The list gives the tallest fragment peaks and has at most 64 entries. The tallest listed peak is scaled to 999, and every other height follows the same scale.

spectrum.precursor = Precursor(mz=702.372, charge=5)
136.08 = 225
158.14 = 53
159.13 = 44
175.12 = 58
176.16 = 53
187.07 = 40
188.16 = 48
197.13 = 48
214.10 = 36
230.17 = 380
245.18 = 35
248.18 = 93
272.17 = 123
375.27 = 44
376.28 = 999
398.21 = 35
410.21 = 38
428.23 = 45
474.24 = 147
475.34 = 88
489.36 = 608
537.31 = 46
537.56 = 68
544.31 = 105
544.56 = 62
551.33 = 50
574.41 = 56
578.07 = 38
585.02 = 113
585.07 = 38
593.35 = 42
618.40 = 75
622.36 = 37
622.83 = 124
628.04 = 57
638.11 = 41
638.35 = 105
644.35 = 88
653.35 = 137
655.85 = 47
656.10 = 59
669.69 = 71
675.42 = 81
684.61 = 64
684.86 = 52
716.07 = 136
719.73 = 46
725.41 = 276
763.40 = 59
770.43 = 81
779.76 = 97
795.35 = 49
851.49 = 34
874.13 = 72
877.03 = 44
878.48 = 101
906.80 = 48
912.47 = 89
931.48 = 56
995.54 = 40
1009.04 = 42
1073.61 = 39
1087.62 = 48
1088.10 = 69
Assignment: [+229.1629]-EDK[+229.1629]PK[+229.1629]PVRDEYEYVS[+79.9663]DDGELK[+229.1629], 55%; else [+229.1629]-EDK[+229.1629]PK[+229.1629]PVRDEYEY[+79.9663]VSDDGELK[+229.1629], 25%; else [+229.1629]-EDK[+229.1629]PK[+229.1629]PVRDEY[+79.9663]EYVSDDGELK[+229.1629], 10%
The fragments leave the site open.
Source protein: Lysine-specific demethylase PHF2 (PHF2, O75151)
Observed mass: 3506.824 Da
Fragment annotation, taking the likeliest candidate:
136.08 = 225 [Y immonium]
158.14 = 53 [?]
159.13 = 44 [?]
175.12 = 58 [?]
176.16 = 53 [?]
187.07 = 40 [internal GE]
188.16 = 48 [?]
197.13 = 48 [internal PV]
214.10 = 36 [?]
230.17 = 380 [intact tag]
245.18 = 35 [y2(2+)]
248.18 = 93 [?]
272.17 = 123 [?]
375.27 = 44 [?]
376.28 = 999 [y1]
398.21 = 35 [?]
410.21 = 38 [?]
428.23 = 45 [?]
474.24 = 147 [b2]
475.34 = 88 [?]
489.36 = 608 [y2]
537.31 = 46 [?]
537.56 = 68 [?]
544.31 = 105 [?]
544.56 = 62 [?]
551.33 = 50 [?]
574.41 = 56 [?]
578.07 = 38 [?]
585.02 = 113 [b9(3+)]
585.07 = 38 [?]
593.35 = 42 [?]
618.40 = 75 [y3]
622.36 = 37 [?]
622.83 = 124 [?]
628.04 = 57 [b10(3+)]
638.11 = 41 [?]
638.35 = 105 [?]
644.35 = 88 [?]
653.35 = 137 [?]
655.85 = 47 [?]
656.10 = 59 [?]
669.69 = 71 [?]
675.42 = 81 [y4]
684.61 = 64 [?]
684.86 = 52 [?]
716.07 = 136 [?]
719.73 = 46 [?]
725.41 = 276 [b12(3+)]
763.40 = 59 [?]
770.43 = 81 [?]
779.76 = 97 [b13(3+)]
795.35 = 49 [?]
851.49 = 34 [?]
874.13 = 72 [?]
877.03 = 44 [b9(2+)]
878.48 = 101 [?]
906.80 = 48 [b16(3+)]
912.47 = 89 [?]
931.48 = 56 [?]
995.54 = 40 [?]
1009.04 = 42 [?]
1073.61 = 39 [?]
1087.62 = 48 [?]
1088.10 = 69 [?]

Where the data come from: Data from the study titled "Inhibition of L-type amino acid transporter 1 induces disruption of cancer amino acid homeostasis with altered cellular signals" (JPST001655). The sample derives from Homo sapiens. Recorded for this sample: material: biliary tract cancer cells; strain: KKU-100; time: 30 min; extract: Fe(III)-IMAC phosphopeptide enrichment. Digestion enzyme: trypsin. The data come from Q Exactive.